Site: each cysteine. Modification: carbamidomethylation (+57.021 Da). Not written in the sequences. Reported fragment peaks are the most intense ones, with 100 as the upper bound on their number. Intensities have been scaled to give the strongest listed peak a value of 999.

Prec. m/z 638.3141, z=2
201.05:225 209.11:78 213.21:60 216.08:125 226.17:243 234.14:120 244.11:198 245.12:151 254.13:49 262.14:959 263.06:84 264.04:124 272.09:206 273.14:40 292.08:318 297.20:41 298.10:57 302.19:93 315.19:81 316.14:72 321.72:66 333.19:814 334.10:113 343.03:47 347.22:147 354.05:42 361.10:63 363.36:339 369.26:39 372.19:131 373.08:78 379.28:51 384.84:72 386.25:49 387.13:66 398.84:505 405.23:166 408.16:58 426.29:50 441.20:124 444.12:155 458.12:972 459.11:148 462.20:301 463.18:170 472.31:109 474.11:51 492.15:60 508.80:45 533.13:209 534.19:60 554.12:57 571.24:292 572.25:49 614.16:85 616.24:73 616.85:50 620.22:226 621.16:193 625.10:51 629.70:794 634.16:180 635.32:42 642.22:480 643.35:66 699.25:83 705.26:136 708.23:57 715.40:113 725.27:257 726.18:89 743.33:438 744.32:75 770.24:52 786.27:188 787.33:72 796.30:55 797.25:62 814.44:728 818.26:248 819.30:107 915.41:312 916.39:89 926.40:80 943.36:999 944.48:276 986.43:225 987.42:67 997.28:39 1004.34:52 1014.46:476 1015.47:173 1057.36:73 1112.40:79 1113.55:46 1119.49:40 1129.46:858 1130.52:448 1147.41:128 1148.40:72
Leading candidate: RDADIATAEADK (confidence 0.99)
Mods: none; Monoisotopic mass: 1274.6103 Da; Matched intensity: 67%; Backbone bonds with an ion: 11 of 11; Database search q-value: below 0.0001; From protein: Flotillin-like protein FloT (floT, O32076); Species: Bacillus subtilis
Annotated peaks:
- 262.14: y2+
- 333.19: y3+
- 462.20: y4+
- 533.13: y5+
- 634.16: y6+
- 705.26: y7+
- 818.26: y8+
- 1119.49: y11+
- 272.09: b2+
- 343.03: b3+
- 458.12: b4+
- 571.24: b5+
- 642.22: b6+
- 743.33: b7+
- 372.19: b7++
- 814.44: b8+
- 943.36: b9+
- 472.31: b9++
- 1014.46: b10+
- 1129.46: b11+
- 444.12: y4-H2O+
- 616.24: y6-H2O+
- 254.13: b2-H2O+
- 441.20: b4-NH3+
- 554.12: b5-NH3+
- 725.27: b7-H2O+
- 796.30: b8-H2O+
- 797.25: b8-NH3+
- 926.40: b9-NH3+
- 1112.40: b11-NH3+
- 244.11: a2+ or y2-H2O+
- 315.19: a3+ or y3-H2O+
- 986.43: y10-H2O+ or a10+
- 629.70: parent-H2O++
- 459.11: b4+ iso1
- 534.19: y5+ iso1
- 572.25: b5+ iso1
- 635.32: y6+ iso1
- 643.35: b6+ iso1
- 726.18: b7-H2O+ iso1
- 744.32: b7+ iso1
- 819.30: y8+ iso1
- 944.48: b9+ iso1
- 1015.47: b10+ iso1
- 1113.55: b11-NH3+ iso1
- 1130.52: b11+ iso1

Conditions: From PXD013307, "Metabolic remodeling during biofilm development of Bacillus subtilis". The analysed material came from Bacillus subtilis subsp. subtilis NCIB 3610 = ATCC 6051 = DSM 10. Digestion: trypsin. The fragmentation method was HCD. Expect fragment mass errors of up to 0.5 m/z.